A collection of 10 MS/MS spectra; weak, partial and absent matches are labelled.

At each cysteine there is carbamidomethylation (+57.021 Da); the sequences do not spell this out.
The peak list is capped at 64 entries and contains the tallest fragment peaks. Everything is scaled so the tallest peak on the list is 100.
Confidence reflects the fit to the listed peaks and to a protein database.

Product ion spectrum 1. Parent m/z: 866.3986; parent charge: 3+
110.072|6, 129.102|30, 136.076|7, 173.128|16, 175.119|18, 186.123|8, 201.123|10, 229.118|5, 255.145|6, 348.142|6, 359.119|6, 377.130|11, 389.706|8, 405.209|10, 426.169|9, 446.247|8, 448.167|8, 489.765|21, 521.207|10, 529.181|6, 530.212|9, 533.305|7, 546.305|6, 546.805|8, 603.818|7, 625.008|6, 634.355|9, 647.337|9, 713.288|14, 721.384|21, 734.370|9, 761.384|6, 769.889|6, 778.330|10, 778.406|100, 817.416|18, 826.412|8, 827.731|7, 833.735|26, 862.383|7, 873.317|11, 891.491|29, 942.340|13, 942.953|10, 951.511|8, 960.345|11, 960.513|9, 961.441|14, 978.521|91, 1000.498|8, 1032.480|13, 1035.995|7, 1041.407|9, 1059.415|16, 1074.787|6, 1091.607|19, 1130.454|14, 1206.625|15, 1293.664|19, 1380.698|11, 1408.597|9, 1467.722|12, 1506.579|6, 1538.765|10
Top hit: KGS[Phospho]SSSVCSVASSSDISLGSTKTER
Probability: 0.50
Could also be: KGSSS[Phospho]SVCSVASSSDISLGSTKTER (prob. 0.25); KGSS[Phospho]SSVCSVASSSDISLGSTKTER (prob. 0.25)
Protein match: E3 ubiquitin-protein ligase HECTD1 (HECTD1, Q9ULT8) | Neutral mass: 2596.174 Da
Peaks accounted for (best match):
110.072|6 ?, 129.102|30 ?, 136.076|7 ?, 173.128|16 internal IS-CO, 175.119|18 y1, 186.123|8 b2, 201.123|10 internal IS, 229.118|5 internal DI, 255.145|6 b3-H3PO4, 348.142|6 b7-H2O 2+, 359.119|6 ?, 377.130|11 internal SSSD, 389.706|8 y7 2+, 405.209|10 y3, 426.169|9 ?, 446.247|8 y8 2+, 448.167|8 ?, 489.765|21 y9 2+, 521.207|10 b10-H2O 2+, 529.181|6 ?, 530.212|9 b10 2+, 533.305|7 y4, 546.305|6 y10 2+, 546.805|8 y10 2+ isotope, 603.818|7 y11 2+, 625.008|6 ?, 634.355|9 y5, 647.337|9 y12 2+, 713.288|14 b7, 721.384|21 y6, 734.370|9 y14 2+, 761.384|6 y7-NH3, 769.889|6 y15 2+, 778.330|10 ?, 778.406|100 y7, 817.416|18 ?, 826.412|8 ?, 827.731|7 ?, 833.735|26 parent-H3PO4 3+, 862.383|7 ?, 873.317|11 b8, 891.491|29 y8, 942.340|13 b9-H2O, 942.953|10 y18 2+, 951.511|8 ?, 960.345|11 b9, 960.513|9 y9-H2O, 961.441|14 b10-H3PO4, 978.521|91 y9, 1000.498|8 ?, 1032.480|13 b11-H3PO4, 1035.995|7 y20 2+, 1041.407|9 b10-H2O, 1059.415|16 b10, 1074.787|6 ?, 1091.607|19 y10, 1130.454|14 b11, 1206.625|15 y11, 1293.664|19 y12, 1380.698|11 y13, 1408.597|9 b15-H3PO4, 1467.722|12 y14, 1506.579|6 b15, 1538.765|10 y15

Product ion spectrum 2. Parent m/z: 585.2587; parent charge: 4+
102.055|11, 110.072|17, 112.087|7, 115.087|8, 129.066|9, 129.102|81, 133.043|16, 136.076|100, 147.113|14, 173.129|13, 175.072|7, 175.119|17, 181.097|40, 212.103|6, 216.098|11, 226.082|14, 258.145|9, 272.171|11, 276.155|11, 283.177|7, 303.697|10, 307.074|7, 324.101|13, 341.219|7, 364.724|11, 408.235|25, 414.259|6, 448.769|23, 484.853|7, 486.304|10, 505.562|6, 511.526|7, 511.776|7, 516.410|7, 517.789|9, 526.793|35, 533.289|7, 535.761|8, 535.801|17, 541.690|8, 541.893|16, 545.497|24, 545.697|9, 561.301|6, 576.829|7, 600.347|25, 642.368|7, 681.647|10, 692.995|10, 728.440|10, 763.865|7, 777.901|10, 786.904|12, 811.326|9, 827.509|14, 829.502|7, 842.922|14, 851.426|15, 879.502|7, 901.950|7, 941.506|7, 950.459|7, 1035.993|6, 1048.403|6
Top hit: YCNTEECLKTGS[Phospho]PGKKEEK
Probability: 0.90
Could also be: YCNTEECLKT[Phospho]GSPGKKEEK (prob. 0.10)
Bond coverage: 5 of 18 | Protein match: AT-rich interactive domain-containing protein 4B (ARID4B, Q4LE39) | Neutral mass: 2337.006 Da
Peaks accounted for (best match):
102.055|11 imm E, 110.072|17 ?, 112.087|7 ?, 115.087|8 ?, 129.066|9 ?, 129.102|81 y1-H2O, 133.043|16 imm C(cam), 136.076|100 imm Y, 147.113|14 y1, 173.129|13 ?, 175.072|7 ?, 175.119|17 ?, 181.097|40 ?, 212.103|6 ?, 216.098|11 ?, 226.082|14 ?, 258.145|9 y2-H2O, 272.171|11 ?, 276.155|11 y2, 283.177|7 internal PGK, 303.697|10 ?, 307.074|7 ?, 324.101|13 b2, 341.219|7 ?, 364.724|11 ?, 408.235|25 y7 2+, 414.259|6 ?, 448.769|23 ?, 484.853|7 ?, 486.304|10 ?, 505.562|6 ?, 511.526|7 ?, 511.776|7 ?, 516.410|7 ?, 517.789|9 ?, 526.793|35 ?, 533.289|7 y4, 535.761|8 ?, 535.801|17 ?, 541.690|8 ?, 541.893|16 ?, 545.497|24 ?, 545.697|9 ?, 561.301|6 ?, 576.829|7 ?, 600.347|25 ?, 642.368|7 y12-H3PO4 2+, 681.647|10 ?, 692.995|10 ?, 728.440|10 ?, 763.865|7 ?, 777.901|10 ?, 786.904|12 y14-H3PO4 2+, 811.326|9 ?, 827.509|14 ?, 829.502|7 ?, 842.922|14 ?, 851.426|15 y15-H3PO4 2+, 879.502|7 ?, 901.950|7 y16-H3PO4 2+, 941.506|7 y9-H3PO4, 950.459|7 ?, 1035.993|6 ?, 1048.403|6 ?

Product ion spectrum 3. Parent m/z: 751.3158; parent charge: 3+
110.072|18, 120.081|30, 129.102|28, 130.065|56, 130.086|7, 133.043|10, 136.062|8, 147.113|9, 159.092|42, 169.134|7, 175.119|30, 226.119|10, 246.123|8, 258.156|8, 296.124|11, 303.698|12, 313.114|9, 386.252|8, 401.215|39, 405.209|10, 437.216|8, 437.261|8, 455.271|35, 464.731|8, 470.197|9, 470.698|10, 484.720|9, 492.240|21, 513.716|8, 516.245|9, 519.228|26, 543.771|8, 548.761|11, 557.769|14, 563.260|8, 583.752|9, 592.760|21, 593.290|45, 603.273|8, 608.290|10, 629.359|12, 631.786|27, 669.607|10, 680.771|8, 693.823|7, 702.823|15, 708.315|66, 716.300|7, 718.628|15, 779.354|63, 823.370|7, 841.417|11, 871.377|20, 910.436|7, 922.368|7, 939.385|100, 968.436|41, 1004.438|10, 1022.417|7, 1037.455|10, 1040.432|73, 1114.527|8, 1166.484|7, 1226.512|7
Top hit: TRKS[Phospho]PSSDSWTCADTSTER
Probability: 0.85
Could also be: TRKSPSS[Phospho]DSWTCADTSTER (prob. 0.05); TRKSPS[Phospho]SDSWTCADTSTER (prob. 0.05)
Bond coverage: 11 of 18 | Protein match: ADP-ribosylation factor GTPase-activating protein 1 (ARFGAP1, Q8N6T3) | Neutral mass: 2250.926 Da
Peaks accounted for (best match):
110.072|18 ?, 120.081|30 ?, 129.102|28 ?, 130.065|56 ?, 130.086|7 ?, 133.043|10 imm C(cam), 136.062|8 ?, 147.113|9 ?, 159.092|42 imm W, 169.134|7 ?, 175.119|30 y1, 226.119|10 ?, 246.123|8 ?, 258.156|8 b2, 296.124|11 ?, 303.698|12 ?, 313.114|9 ?, 386.252|8 b3, 401.215|39 ?, 405.209|10 y3, 437.216|8 ?, 437.261|8 ?, 455.271|35 b4-H3PO4, 464.731|8 b9-H3PO4 2+, 470.197|9 b8 2+, 470.698|10 ?, 484.720|9 ?, 492.240|21 y4, 513.716|8 b9 2+, 516.245|9 ?, 519.228|26 ?, 543.771|8 ?, 548.761|11 ?, 557.769|14 b10-H3PO4 2+, 563.260|8 ?, 583.752|9 ?, 592.760|21 ?, 593.290|45 y5, 603.273|8 ?, 608.290|10 b11-H3PO4 2+, 629.359|12 ?, 631.786|27 ?, 669.607|10 ?, 680.771|8 ?, 693.823|7 ?, 702.823|15 ?, 708.315|66 y6, 716.300|7 ?, 718.628|15 ?, 779.354|63 y7, 823.370|7 ?, 841.417|11 b8-H3PO4, 871.377|20 ?, 910.436|7 ?, 922.368|7 b8-NH3, 939.385|100 b8, 968.436|41 ?, 1004.438|10 ?, 1022.417|7 y9-H2O, 1037.455|10 ?, 1040.432|73 y9, 1114.527|8 b10-H3PO4, 1166.484|7 ?, 1226.512|7 y10

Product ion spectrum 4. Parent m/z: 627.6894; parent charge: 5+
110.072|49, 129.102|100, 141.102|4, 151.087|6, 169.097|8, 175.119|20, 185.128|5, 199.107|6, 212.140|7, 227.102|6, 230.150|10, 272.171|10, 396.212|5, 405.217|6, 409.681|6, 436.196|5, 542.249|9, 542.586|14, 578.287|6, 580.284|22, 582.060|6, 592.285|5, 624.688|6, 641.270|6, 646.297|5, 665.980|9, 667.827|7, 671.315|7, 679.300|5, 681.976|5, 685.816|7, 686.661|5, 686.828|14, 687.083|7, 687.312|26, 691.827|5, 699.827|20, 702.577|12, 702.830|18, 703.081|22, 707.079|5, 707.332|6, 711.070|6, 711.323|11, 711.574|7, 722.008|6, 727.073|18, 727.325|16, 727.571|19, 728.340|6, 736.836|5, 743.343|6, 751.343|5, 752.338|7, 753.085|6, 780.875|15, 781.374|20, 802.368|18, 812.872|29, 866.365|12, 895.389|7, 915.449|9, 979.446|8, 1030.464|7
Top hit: unassigned
Neutral mass: 3133.411 Da

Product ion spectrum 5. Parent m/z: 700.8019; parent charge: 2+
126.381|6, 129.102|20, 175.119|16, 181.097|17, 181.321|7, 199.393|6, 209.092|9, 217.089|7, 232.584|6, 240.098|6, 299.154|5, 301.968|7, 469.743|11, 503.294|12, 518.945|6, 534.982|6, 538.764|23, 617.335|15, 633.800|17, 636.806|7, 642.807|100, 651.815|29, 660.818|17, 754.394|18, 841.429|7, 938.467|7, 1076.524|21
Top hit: no reliable match
Neutral mass: 1399.589 Da

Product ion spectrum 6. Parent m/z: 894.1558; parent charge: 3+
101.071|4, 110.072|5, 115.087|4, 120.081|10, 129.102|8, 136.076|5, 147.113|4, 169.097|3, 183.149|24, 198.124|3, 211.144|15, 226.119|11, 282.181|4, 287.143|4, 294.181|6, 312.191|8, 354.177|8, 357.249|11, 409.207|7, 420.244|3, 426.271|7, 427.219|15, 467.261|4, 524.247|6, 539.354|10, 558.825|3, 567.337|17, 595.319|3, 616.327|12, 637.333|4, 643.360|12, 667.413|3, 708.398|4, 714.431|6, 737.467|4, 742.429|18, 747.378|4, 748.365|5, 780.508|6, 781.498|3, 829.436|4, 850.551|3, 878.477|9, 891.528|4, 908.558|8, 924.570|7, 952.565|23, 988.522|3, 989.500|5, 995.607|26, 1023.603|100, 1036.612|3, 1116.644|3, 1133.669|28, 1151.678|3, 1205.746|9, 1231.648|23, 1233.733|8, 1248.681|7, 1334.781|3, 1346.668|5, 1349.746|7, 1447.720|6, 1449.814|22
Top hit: [Acetyl]-MLSLRVPLAPITDPQQLQLS[Phospho]PLK
Probability: 0.99
Bond coverage: 14 of 22 | Protein match: Ribonucleoside-diphosphate reductase subunit M2 (RRM2, P31350) | Neutral mass: 2679.446 Da
Peaks accounted for:
101.071|4 imm Q, 110.072|5 ?, 115.087|4 ?, 120.081|10 ?, 129.102|8 y1-H2O, 136.076|5 ?, 147.113|4 y1, 169.097|3 internal AP, 183.149|24 internal PL-CO, 198.124|3 internal PQ-CO, 211.144|15 internal PL, 226.119|11 internal PQ, 282.181|4 internal PLA, 287.143|4 b2, 294.181|6 internal PIT-H2O, 312.191|8 internal PIT, 354.177|8 internal PQQ, 357.249|11 y3, 409.207|7 ?, 420.244|3 b7 2+, 426.271|7 y4-H3PO4, 427.219|15 internal PITD, 467.261|4 internal PQQL, 524.247|6 y4, 539.354|10 y5-H3PO4, 558.825|3 ?, 567.337|17 y10-H3PO4 2+, 595.319|3 internal PQQLQ, 616.327|12 y10 2+, 637.333|4 y5, 643.360|12 b5, 667.413|3 y6-H3PO4, 708.398|4 internal PQQLQL, 714.431|6 a6, 737.467|4 ?, 742.429|18 b6, 747.378|4 y6-H2O, 748.365|5 y6-NH3, 780.508|6 ?, 781.498|3 ?, 829.436|4 y14 2+, 850.551|3 ?, 878.477|9 y7, 891.528|4 ?, 908.558|8 y8-H3PO4, 924.570|7 a8, 952.565|23 b8, 988.522|3 y8-H2O, 989.500|5 y8-NH3, 995.607|26 a9, 1023.603|100 b9, 1036.612|3 y9-H3PO4, 1116.644|3 ?, 1133.669|28 y10-H3PO4, 1151.678|3 ?, 1205.746|9 a11, 1231.648|23 y10, 1233.733|8 b11, 1248.681|7 ?, 1334.781|3 b12, 1346.668|5 y11, 1349.746|7 y12-H3PO4, 1447.720|6 y12, 1449.814|22 b13

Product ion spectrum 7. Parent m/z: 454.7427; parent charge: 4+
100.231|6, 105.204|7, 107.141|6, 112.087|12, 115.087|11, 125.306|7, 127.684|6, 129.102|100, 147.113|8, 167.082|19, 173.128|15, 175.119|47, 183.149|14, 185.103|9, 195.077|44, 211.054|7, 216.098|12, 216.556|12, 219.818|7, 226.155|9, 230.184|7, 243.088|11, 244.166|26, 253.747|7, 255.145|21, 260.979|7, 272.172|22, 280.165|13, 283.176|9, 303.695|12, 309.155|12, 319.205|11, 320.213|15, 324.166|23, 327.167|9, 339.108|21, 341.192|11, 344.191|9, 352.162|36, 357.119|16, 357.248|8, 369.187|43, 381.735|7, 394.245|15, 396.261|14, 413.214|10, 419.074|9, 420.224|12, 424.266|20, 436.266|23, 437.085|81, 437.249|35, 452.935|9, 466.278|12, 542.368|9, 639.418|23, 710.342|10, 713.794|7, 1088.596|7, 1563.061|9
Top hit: no reliable match
Neutral mass: 1814.942 Da

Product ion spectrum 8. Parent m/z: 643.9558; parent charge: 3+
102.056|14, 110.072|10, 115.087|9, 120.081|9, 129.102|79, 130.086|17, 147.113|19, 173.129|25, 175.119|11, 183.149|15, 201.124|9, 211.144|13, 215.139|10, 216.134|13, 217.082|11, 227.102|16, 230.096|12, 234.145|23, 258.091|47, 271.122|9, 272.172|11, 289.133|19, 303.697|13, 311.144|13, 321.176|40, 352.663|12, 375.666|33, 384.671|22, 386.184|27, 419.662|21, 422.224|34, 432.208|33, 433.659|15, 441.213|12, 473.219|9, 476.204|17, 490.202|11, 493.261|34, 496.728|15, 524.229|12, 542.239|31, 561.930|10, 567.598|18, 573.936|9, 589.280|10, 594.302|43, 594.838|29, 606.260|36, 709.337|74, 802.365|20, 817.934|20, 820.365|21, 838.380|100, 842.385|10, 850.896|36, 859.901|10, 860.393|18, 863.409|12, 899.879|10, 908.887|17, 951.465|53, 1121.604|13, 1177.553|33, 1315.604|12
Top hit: IPCKSS[Phospho]PELEDTATSSK
Probability: 0.75
Could also be: IPCKS[Phospho]SPELEDTATSSK (prob. 0.20)
Protein match: Proliferation marker protein Ki-67 (MKI67, P46013) | Neutral mass: 1928.846 Da
Peaks accounted for (best match):
102.056|14 imm E, 110.072|10 ?, 115.087|9 ?, 120.081|9 ?, 129.102|79 y1-H2O, 130.086|17 y1-NH3, 147.113|19 y1, 173.129|25 ?, 175.119|11 ?, 183.149|15 a2, 201.124|9 ?, 211.144|13 b2, 215.139|10 ?, 216.134|13 y2-H2O, 217.082|11 internal DT, 227.102|16 internal PE, 230.096|12 internal PC-CO, 234.145|23 y2, 258.091|47 internal PC, 271.122|9 ?, 272.172|11 ?, 289.133|19 internal CK, 303.697|13 ?, 311.144|13 ?, 321.176|40 y3, 352.663|12 ?, 375.666|33 ?, 384.671|22 ?, 386.184|27 internal PCK, 419.662|21 ?, 422.224|34 y4, 432.208|33 ?, 433.659|15 ?, 441.213|12 b8-H3PO4 2+, 473.219|9 internal PCKS, 476.204|17 ?, 490.202|11 b8 2+, 493.261|34 y5, 496.728|15 ?, 524.229|12 ?, 542.239|31 ?, 561.930|10 ?, 567.598|18 ?, 573.936|9 ?, 589.280|10 y11 2+, 594.302|43 ?, 594.838|29 ?, 606.260|36 y16 3+, 709.337|74 y7, 802.365|20 ?, 817.934|20 ?, 820.365|21 y8-H2O, 838.380|100 y8, 842.385|10 ?, 850.896|36 ?, 859.901|10 y16-H3PO4 2+, 860.393|18 y16-H3PO4 2+ isotope, 863.409|12 ?, 899.879|10 y16-H2O 2+, 908.887|17 y16 2+, 951.465|53 y9, 1121.604|13 ?, 1177.553|33 y11, 1315.604|12 ?

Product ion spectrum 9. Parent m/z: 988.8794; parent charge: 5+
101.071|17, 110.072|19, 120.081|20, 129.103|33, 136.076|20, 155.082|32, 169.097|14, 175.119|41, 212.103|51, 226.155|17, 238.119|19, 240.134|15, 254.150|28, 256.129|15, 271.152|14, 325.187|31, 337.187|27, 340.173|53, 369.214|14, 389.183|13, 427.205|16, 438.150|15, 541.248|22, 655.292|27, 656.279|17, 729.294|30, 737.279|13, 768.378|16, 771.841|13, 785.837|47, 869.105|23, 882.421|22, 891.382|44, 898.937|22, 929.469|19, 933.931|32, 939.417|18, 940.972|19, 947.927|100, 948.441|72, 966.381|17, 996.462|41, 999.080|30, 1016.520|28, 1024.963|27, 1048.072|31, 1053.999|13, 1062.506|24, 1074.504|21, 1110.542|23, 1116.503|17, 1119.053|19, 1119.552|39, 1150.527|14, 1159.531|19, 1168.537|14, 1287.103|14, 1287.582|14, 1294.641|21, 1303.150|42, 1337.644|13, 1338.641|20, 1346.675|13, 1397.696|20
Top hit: RNS[Phospho]PMAQTPPCHLPNIPGVTSPGTLIEDSKVEVNNLNNLNNHDR
Probability: 0.98
Bond coverage: 22 of 43 | Protein match: Eukaryotic translation initiation factor 4E-binding protein 2 (EIF4EBP2, Q13542) | Neutral mass: 4939.361 Da
Peaks accounted for:
101.071|17 imm Q, 110.072|19 imm H, 120.081|20 ?, 129.103|33 ?, 136.076|20 ?, 155.082|32 internal PG, 169.097|14 ?, 175.119|41 y1, 212.103|51 internal PN, 226.155|17 ?, 238.119|19 internal PGT-H2O, 240.134|15 ?, 254.150|28 internal PGV, 256.129|15 internal PGT, 271.152|14 b2, 325.187|31 internal LPN, 337.187|27 ?, 340.173|53 b3-H3PO4, 369.214|14 internal PGTL, 389.183|13 ?, 427.205|16 y3, 438.150|15 b3, 541.248|22 y4, 655.292|27 y5, 656.279|17 ?, 729.294|30 b12 2+, 737.279|13 b6, 768.378|16 y6, 771.841|13 ?, 785.837|47 b13 2+, 869.105|23 y23 3+, 882.421|22 y7, 891.382|44 b15 2+, 898.937|22 b16-H3PO4 2+, 929.469|19 ?, 933.931|32 ?, 939.417|18 b16-NH3 2+, 940.972|19 ?, 947.927|100 b16 2+, 948.441|72 b16 2+ isotope, 966.381|17 b8, 996.462|41 y8, 999.080|30 ?, 1016.520|28 ?, 1024.963|27 b18 2+, 1048.072|31 ?, 1053.999|13 y18-NH3 2+, 1062.506|24 y18 2+, 1074.504|21 b19 2+, 1110.542|23 y19-NH3 2+, 1116.503|17 b20-NH3 2+, 1119.053|19 y19 2+, 1119.552|39 b21-H3PO4 2+, 1150.527|14 ?, 1159.531|19 b21-H2O 2+, 1168.537|14 b21 2+, 1287.103|14 b24-H2O 2+, 1287.582|14 b24-NH3 2+, 1294.641|21 y23-NH3 2+, 1303.150|42 y23 2+, 1337.644|13 y11, 1338.641|20 y11 isotope, 1346.675|13 y24 2+, 1397.696|20 ?

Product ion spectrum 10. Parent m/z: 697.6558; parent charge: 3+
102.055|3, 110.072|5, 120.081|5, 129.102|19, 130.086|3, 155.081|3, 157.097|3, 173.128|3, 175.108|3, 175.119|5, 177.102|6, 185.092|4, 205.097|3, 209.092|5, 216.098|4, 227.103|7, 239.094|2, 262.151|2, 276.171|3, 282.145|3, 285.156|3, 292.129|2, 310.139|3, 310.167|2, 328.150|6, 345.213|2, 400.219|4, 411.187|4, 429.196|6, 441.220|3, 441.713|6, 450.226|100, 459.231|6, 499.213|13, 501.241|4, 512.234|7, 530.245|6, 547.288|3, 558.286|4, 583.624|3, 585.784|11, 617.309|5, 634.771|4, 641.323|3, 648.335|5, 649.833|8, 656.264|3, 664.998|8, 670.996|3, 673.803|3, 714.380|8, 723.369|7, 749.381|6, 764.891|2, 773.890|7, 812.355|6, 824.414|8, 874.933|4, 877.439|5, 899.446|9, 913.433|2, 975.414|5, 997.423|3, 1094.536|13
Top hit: [Acetyl]-TTTTTFKGVDPNS[Phospho]RNSSR
Probability: 0.65
Could also be: [Acetyl]-TTTTTFKGVDPNSRNS[Phospho]SR (prob. 0.25); [Acetyl]-TTTTTFKGVDPNSRNSS[Phospho]R (prob. 0.05)
Protein match: Jupiter microtubule associated homolog 1 (JPT1, Q9UK76) | Neutral mass: 2089.946 Da
Peaks accounted for (best match):
102.055|3 ?, 110.072|5 ?, 120.081|5 imm F, 129.102|19 internal GV-CO, 130.086|3 ?, 155.081|3 ?, 157.097|3 internal GV, 173.128|3 ?, 175.108|3 ?, 175.119|5 y1, 177.102|6 ?, 185.092|4 ?, 205.097|3 ?, 209.092|5 ?, 216.098|4 ?, 227.103|7 b2-H2O, 239.094|2 ?, 262.151|2 y2, 276.171|3 internal FK, 282.145|3 ?, 285.156|3 ?, 292.129|2 ?, 310.139|3 ?, 310.167|2 y5 2+, 328.150|6 b3-H2O, 345.213|2 ?, 400.219|4 internal KGVD, 411.187|4 ?, 429.196|6 b4-H2O, 441.220|3 ?, 441.713|6 ?, 450.226|100 y8-H3PO4 2+, 459.231|6 ?, 499.213|13 y8 2+, 501.241|4 ?, 512.234|7 ?, 530.245|6 b5-H2O, 547.288|3 ?, 558.286|4 ?, 583.624|3 ?, 585.784|11 y11-H3PO4 2+, 617.309|5 ?, 634.771|4 y11 2+, 641.323|3 ?, 648.335|5 ?, 649.833|8 y12-H3PO4 2+, 656.264|3 ?, 664.998|8 parent-H3PO4 3+, 670.996|3 ?, 673.803|3 ?, 714.380|8 ?, 723.369|7 y13-H3PO4 2+, 749.381|6 ?, 764.891|2 ?, 773.890|7 y14-H3PO4 2+, 812.355|6 ?, 824.414|8 y15-H3PO4 2+, 874.933|4 y16-H3PO4 2+, 877.439|5 ?, 899.446|9 y8-H3PO4, 913.433|2 ?, 975.414|5 ?, 997.423|3 y8, 1094.536|13 b10

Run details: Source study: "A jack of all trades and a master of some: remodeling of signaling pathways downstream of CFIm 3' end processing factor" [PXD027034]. The sample comes from Homo sapiens. Instrument used: Q Exactive HF.